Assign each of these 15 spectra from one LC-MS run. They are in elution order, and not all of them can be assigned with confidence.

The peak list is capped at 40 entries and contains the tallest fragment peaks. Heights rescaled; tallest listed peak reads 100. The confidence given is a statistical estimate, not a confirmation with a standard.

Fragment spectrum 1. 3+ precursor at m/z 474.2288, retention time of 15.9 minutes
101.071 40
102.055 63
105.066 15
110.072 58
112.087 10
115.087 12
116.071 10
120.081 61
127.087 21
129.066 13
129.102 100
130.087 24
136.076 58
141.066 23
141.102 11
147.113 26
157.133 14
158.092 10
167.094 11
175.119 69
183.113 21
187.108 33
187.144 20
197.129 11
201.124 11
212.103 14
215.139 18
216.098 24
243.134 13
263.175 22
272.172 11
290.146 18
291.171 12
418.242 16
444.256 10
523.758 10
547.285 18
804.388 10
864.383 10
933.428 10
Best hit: LDSQIYGDH[Carbamidomethyl]TSK
Conf.: 25%
Alternatives: LDSQIYGD[Carbamidomethyl]HTSK [5%]
Too few site-determining ions to place the modification firmly.
Fragment annotation for the first candidate:
101.071: imm(Q)
110.072: imm(H)
129.102: y1-H2O+
130.087: y1-NH3+
136.076: imm(Y)
147.113: y1+
201.124: a2+
864.383: y7+

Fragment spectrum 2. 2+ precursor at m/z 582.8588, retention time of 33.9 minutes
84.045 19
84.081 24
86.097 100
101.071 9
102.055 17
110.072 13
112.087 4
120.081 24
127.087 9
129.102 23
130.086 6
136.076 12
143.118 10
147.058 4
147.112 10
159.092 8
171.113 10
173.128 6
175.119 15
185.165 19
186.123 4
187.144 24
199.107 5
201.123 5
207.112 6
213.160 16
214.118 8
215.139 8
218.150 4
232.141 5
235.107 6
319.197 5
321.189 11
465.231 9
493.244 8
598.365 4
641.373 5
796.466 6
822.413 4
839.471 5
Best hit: VLLPTPPTK[Carbamyl]R
Conf.: 40%
Fragment annotation:
86.097: imm(L/I)
112.087: imm(R-NH3)
175.119: y1+
185.165: a2+
213.160: b2+
321.189: y5++
641.373: y5+
839.471: y7+

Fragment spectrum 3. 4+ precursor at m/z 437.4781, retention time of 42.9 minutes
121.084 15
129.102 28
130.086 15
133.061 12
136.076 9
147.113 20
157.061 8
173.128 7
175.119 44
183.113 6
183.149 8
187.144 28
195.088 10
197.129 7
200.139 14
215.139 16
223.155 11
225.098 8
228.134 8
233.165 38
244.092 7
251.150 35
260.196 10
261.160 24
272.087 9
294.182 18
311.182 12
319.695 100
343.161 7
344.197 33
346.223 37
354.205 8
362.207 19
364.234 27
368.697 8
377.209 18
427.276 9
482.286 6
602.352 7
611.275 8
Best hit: FLTLFENEN[Deamidated]GHIRR
Conf.: 75%
Fragment annotation:
175.119: y1+
187.144: int. LT-CO
195.088: int. GH
197.129: int. LT-H2O
215.139: int. LT
223.155: int. HI-CO
233.165: a2+
244.092: int. EN
251.150: int. HI
261.160: b2+
311.182: y5-NH3++
319.695: y5++
344.197: b3-H2O+
362.207: b3+
368.697: y6-NH3++
377.209: y6++
427.276: y3-NH3+

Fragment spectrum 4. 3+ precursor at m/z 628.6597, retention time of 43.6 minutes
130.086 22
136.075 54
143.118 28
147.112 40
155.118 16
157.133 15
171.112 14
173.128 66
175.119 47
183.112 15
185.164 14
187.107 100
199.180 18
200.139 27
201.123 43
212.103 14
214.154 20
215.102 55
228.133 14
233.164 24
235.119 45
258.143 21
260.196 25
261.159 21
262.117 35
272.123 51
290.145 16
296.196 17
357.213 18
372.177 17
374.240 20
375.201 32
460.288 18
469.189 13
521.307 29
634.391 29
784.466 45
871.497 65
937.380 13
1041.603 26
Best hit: LSPHHYDSEAILFNIK
Conf.: 90%
Elemental formula: C87H130N22O25 | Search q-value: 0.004 | Cleavage: one end was not made by the enzyme
Fragment annotation:
130.086: y1-NH3+
136.075: imm(Y)
147.112: y1+
173.128: a2+
183.112: b2-H2O+
201.123: b2+
260.196: y2+
261.159: y4++
357.213: y3-NH3+
372.177: int. PHH
374.240: y3+
375.201: int. LFN
521.307: y4+
634.391: y5+

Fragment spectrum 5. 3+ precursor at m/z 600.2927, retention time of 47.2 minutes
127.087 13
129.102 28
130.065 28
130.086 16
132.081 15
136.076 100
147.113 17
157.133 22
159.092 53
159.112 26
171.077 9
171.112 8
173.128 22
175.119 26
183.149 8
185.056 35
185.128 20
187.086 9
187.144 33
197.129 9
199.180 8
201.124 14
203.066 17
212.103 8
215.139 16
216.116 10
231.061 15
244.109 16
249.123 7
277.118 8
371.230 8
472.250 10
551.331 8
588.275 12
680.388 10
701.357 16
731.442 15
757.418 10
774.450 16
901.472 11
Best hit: DDYGWTSTVTNK[Carbamyl]QLK
Conf.: 40%
Fragment annotation:
129.102: y1-H2O+
130.086: y1-NH3+
136.076: imm(Y)
147.113: y1+
159.092: imm(W)
203.066: a2+
231.061: b2+
371.230: y3-NH3+
757.418: y6-NH3+
774.450: y6+

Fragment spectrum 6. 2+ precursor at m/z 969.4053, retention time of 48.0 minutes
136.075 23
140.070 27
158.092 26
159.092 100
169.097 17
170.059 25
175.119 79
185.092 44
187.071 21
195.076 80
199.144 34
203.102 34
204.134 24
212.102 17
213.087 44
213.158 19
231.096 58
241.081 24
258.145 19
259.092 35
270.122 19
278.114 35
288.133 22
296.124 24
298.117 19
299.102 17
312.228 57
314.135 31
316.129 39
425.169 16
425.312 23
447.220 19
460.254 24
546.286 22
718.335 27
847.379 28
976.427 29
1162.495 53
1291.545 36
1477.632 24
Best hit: ETTEWEWEEEEE[Methyl]AAR
Conf.: 75%
Fragment annotation:
158.092: y1-NH3+
159.092: imm(W)
175.119: y1+
203.102: a2+
213.087: b2-H2O+
231.096: b2+
241.081: int. EE-H2O
259.092: int. EE
288.133: int. EW-CO
298.117: int. EW-H2O
314.135: b3-H2O+
316.129: int. EW
460.254: y4+
718.335: y6+
847.379: y7+
976.427: y8+
1162.495: y9+
1291.545: y10+
1477.632: y11+

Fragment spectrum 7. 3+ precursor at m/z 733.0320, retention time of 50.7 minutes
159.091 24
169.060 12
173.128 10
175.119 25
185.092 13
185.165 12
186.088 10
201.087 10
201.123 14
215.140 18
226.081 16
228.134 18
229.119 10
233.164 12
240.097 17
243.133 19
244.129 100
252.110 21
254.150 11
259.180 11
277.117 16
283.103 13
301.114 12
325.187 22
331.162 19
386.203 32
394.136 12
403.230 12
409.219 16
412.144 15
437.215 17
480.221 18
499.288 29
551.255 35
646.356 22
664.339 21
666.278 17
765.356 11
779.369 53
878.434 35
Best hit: no confident match

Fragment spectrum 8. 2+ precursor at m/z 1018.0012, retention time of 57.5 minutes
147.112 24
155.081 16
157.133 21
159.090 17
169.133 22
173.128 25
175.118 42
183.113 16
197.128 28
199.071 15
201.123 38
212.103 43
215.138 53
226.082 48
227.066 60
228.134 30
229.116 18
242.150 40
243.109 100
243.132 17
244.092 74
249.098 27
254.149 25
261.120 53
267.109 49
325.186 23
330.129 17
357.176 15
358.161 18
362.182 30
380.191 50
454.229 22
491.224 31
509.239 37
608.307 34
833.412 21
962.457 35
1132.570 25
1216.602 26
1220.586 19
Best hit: EHLEPNLEGLTVEEAIQN
Conf.: 90%
Elemental formula: C87H139N23O33 | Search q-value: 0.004 | Cleavage: one end was not made by the enzyme
Fragment annotation:
243.109: y2-H2O+
244.092: y2-NH3+
249.098: b2-H2O+
261.120: y2+
267.109: b2+
325.186: int. PNL
330.129: int. EEA
357.176: y3-NH3+
358.161: int. VEE
362.182: b3-H2O+
380.191: b3+
454.229: int. LEPN
491.224: b4-H2O+
509.239: b4+
608.307: b11-H2O++
833.412: b7+
962.457: b8+
1132.570: b10+
1216.602: b11-NH3+

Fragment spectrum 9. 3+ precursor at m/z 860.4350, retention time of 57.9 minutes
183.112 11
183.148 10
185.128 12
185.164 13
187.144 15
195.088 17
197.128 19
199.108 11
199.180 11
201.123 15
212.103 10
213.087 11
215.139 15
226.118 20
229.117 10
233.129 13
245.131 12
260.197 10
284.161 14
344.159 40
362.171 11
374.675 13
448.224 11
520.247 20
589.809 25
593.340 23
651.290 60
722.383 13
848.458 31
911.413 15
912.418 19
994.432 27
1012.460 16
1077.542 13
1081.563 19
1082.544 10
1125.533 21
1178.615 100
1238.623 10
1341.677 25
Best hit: HGPVEMPYTLLYPSSK[Carbamidomethyl]EGLTFR
Conf.: 70%
Fragment annotation:
187.144: int. TL-CO
195.088: b2+
197.128: int. PV
201.123: int. VE-CO
215.139: int. TL
229.117: int. VE
344.159: int. PYT-H2O
362.171: int. PYT
374.675: b7++
520.247: b5+
589.809: y10++
593.340: y5+
651.290: b6+
722.383: y6+
911.413: b8+
1012.460: b9+
1081.563: y9+
1125.533: b10+
1178.615: y10+
1238.623: b11+
1341.677: y11+

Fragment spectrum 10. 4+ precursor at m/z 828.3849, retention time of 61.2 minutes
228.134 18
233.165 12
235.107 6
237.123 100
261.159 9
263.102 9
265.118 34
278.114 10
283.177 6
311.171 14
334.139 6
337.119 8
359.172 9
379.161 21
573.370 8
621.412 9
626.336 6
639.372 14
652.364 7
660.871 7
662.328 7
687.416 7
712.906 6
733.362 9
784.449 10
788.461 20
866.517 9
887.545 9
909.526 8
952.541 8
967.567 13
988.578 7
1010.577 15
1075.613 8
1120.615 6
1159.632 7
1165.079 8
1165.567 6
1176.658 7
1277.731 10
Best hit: TYNIFDNDPDFRDDYGWTSTVTNK[Carbamidomethyl]QLK
Conf.: 35%
Fragment annotation:
228.134: int. NI
233.165: int. IF-CO
235.107: int. FD-CO
237.123: a2+
261.159: int. IF
263.102: int. FD
265.118: b2+
278.114: int. YN
379.161: b3+
573.370: y4+
687.416: y5+
788.461: y6+
988.578: y8+
1075.613: y9+
1159.632: y10-NH3+
1176.658: y10+

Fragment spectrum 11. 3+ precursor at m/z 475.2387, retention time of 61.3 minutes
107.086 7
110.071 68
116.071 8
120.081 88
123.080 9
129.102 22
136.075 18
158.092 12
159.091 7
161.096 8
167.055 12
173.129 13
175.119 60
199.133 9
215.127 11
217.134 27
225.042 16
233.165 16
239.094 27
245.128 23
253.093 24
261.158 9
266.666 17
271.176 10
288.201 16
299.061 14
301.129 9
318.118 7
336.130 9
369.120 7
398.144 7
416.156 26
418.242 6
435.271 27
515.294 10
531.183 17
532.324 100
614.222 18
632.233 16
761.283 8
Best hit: DYHDTFIPFLR
Conf.: 99%
Elemental formula: C68H94N16O18 | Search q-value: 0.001 | Cleavage: one end was not made by the enzyme
Fragment annotation:
110.071: imm(H)
120.081: imm(F)
136.075: imm(Y)
158.092: y1-NH3+
175.119: y1+
217.134: int. PF-CO
233.165: int. FI-CO
245.128: int. PF
253.093: int. HD
261.158: int. FI
266.666: y4++
271.176: y2-NH3+
288.201: y2+
301.129: int. YH
398.144: b3-H2O+
416.156: b3+
418.242: y3-NH3+
435.271: y3+
515.294: y4-NH3+
531.183: b4+
532.324: y4+
614.222: b5-H2O+
632.233: b5+
761.283: b6-H2O+

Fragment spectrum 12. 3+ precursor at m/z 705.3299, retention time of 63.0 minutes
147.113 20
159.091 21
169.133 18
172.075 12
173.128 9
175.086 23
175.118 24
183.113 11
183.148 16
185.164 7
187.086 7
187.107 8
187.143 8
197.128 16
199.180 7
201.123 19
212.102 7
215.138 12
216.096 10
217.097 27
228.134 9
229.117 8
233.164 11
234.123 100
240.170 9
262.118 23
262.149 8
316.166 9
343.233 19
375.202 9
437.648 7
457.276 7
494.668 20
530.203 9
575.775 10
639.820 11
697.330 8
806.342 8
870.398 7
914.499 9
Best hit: NFLSGSDDNVISQIENPVK and a calcium ion in place of two protons (+37.947 Da), position not fixed by the fragments
Conf.: 40%
Fragment annotation:
147.113: y1+
234.123: a2+
262.118: b2+
343.233: y3+
375.202: b3+
457.276: y4+
697.330: y12++
870.398: y16++
914.499: y8+

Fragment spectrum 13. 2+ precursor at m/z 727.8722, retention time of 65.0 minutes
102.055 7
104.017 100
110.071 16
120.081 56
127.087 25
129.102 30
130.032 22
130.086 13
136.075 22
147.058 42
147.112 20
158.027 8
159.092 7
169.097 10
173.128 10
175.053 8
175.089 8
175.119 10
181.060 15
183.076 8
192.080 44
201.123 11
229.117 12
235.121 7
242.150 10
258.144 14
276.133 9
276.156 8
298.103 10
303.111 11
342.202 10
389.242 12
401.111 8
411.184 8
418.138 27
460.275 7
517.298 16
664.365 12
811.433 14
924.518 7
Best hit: C[Propionamide]QDLLFFGALEK
Conf.: 75%
Fragment annotation:
102.055: imm(E)
120.081: imm(F)
129.102: y1-H2O+
130.086: y1-NH3+
147.058: a1+
147.112: y1+
242.150: int. GAL
258.144: y2-H2O+
276.133: int. FGA
276.156: y2+
303.111: b2+
342.202: int. DLL
389.242: y3+
401.111: b3-NH3+
418.138: b3+
460.275: y4+
517.298: y5+
664.365: y6+
811.433: y7+
924.518: y8+

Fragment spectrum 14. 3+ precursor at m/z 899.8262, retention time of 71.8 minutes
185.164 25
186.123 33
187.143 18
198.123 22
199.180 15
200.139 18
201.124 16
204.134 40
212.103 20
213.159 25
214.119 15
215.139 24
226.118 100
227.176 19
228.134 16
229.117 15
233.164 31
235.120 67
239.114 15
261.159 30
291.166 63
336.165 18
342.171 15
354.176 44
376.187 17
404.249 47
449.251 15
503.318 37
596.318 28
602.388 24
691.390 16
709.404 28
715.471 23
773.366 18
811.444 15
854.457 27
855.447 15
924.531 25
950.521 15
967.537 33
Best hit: no confident match

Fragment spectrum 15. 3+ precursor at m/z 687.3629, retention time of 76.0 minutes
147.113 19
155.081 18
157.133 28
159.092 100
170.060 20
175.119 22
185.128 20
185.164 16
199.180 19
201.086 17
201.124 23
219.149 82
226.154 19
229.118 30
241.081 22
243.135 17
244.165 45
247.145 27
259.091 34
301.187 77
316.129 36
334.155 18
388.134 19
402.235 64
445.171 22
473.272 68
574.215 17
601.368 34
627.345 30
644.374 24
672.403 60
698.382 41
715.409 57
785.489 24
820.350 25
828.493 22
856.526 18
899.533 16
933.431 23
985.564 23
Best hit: VFWEEELVEAIAK[Carbamyl]ATGPK
Conf.: 90%
Elemental formula: C95H146N22O29 | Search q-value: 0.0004
Fragment annotation:
147.113: y1+
155.081: int. GP
157.133: int. AI-CO
159.092: imm(W)
185.128: int. AI
201.086: int. EA
201.124: int. VE-CO
219.149: a2+
226.154: y2-H2O+
229.118: int. VE
241.081: int. EE-H2O
243.135: int. EL
244.165: y2+
247.145: b2+
259.091: int. EE
301.187: y3+
316.129: int. WE
334.155: int. FW
388.134: int. EEE
402.235: y4+
445.171: int. WEE
473.272: y5+
574.215: int. WEEE
627.345: y6-NH3+
644.374: y6+
698.382: y7-NH3+
715.409: y7+
820.350: b6+
828.493: y8+
899.533: y9+
933.431: b7+

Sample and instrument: Digestion was done with trypsin. Fragmentation by HCD.